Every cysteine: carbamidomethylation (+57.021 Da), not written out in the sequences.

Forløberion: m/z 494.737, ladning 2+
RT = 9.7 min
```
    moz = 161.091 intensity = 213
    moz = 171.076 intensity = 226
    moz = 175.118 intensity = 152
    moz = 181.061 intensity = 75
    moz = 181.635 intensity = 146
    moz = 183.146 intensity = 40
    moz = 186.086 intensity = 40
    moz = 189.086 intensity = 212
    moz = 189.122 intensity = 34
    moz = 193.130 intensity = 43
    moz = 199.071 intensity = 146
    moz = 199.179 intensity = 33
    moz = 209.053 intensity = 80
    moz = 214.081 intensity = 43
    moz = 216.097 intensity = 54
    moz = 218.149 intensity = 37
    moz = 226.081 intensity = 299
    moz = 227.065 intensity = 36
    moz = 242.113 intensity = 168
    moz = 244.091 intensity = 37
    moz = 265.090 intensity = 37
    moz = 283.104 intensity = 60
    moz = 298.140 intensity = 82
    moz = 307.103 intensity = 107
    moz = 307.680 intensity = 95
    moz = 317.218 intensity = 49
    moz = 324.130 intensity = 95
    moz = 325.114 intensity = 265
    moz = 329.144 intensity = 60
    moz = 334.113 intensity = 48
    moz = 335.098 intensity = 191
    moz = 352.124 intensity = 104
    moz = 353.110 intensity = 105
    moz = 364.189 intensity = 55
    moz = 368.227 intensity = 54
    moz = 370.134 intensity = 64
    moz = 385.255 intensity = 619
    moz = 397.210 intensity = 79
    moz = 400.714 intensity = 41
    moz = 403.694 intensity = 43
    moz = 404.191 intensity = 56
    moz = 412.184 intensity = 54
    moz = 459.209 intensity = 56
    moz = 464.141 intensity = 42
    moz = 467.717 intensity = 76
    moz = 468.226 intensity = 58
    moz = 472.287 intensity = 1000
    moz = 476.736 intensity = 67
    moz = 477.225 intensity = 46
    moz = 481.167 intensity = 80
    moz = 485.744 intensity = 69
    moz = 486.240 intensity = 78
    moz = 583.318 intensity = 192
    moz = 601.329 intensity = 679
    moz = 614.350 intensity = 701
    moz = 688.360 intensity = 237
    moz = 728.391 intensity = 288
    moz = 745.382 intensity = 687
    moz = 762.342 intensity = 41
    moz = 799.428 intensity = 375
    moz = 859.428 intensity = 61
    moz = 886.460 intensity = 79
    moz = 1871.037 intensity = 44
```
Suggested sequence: ENGSESPLR [very high, 99%]
Modifications: none; Monoisotopic mass: 987.4621 Da; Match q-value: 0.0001; Neutral mass: 987.459 Da; Order not shown by the fragments: P7-L8
Annotation:
m/z 175.118: y(1)
m/z 385.255: y(3)
m/z 472.287: y(4)
m/z 601.329: y(5)
m/z 688.360: y(6)
m/z 745.382: y(7)
m/z 859.428: y(8)
m/z 244.091: b(2)
m/z 368.227: y(3)-NH3
m/z 583.318: y(5)-H2O
m/z 364.189: y(7)-H2O++
m/z 226.081: b(2)-H2O
m/z 227.065: b(2)-NH3
m/z 283.104: b(3)-H2O
m/z 370.134: b(4)-H2O
m/z 216.097: a(2)

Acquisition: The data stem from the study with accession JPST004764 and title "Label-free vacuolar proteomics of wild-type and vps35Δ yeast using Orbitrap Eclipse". Sample source (organism): Saccharomyces cerevisiae. Cleavage enzyme: trypsin. Fragment spectra were generated by HCD and measured on Orbitrap Eclipse.